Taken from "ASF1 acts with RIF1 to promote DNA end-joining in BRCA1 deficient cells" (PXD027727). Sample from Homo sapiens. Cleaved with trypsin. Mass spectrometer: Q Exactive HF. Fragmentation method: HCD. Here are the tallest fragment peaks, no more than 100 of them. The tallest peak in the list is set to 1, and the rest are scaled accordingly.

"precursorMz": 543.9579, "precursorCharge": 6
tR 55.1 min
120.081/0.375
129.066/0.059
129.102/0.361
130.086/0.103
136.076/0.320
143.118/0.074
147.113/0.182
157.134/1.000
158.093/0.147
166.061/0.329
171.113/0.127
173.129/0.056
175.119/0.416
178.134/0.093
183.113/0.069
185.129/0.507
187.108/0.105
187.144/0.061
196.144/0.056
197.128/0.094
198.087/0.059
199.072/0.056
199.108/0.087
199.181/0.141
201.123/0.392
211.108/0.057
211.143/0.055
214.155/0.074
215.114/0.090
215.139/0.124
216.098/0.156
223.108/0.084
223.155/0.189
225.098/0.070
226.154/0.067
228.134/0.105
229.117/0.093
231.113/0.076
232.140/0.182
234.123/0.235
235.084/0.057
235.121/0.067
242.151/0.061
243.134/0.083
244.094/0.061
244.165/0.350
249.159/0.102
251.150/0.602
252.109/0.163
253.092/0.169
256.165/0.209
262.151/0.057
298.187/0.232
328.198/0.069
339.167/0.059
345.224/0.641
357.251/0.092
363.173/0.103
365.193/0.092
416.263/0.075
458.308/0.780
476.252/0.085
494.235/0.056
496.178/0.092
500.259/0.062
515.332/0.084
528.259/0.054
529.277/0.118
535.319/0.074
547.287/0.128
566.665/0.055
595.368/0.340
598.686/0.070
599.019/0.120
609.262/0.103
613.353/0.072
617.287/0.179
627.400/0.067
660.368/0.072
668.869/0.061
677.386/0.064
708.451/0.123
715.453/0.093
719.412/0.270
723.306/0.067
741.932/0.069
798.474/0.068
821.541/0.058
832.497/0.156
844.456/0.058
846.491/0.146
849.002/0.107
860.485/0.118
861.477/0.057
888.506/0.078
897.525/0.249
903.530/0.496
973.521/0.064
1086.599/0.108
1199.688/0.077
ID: IHNEDNSQFKDHPTLNDRYLLLHLLGR
Probability correct: 99%
Theoretical neutral mass: 3257.6694 Da
Explained intensity: 37%
Observed mass: 3257.704 Da
Order not shown by the fragments: I1-H2, S7-H12, N16-D17, R18-L20
Peak identities: 175.119 y1; 232.140 y2; 345.224 y3; 458.308 y4; 595.368 y5; 298.187 y5^2+; 708.451 y6; 821.541 y7; 627.400 y10^2+; 741.932 y12^2+; 798.474 y13^2+; 849.002 y14^2+; 897.525 y15^2+; 598.686 y15^3+; 251.150 b2; 365.193 b3; 494.235 b4; 609.262 b5; 723.306 b6; 158.093 y1-17; 215.114 y2-17; 328.198 y3-17; 223.155 a2; 496.178 int. HNED; 528.259 int. FKDH; 120.081 imm F; 136.076 imm Y; 599.019 y15^3+ 13C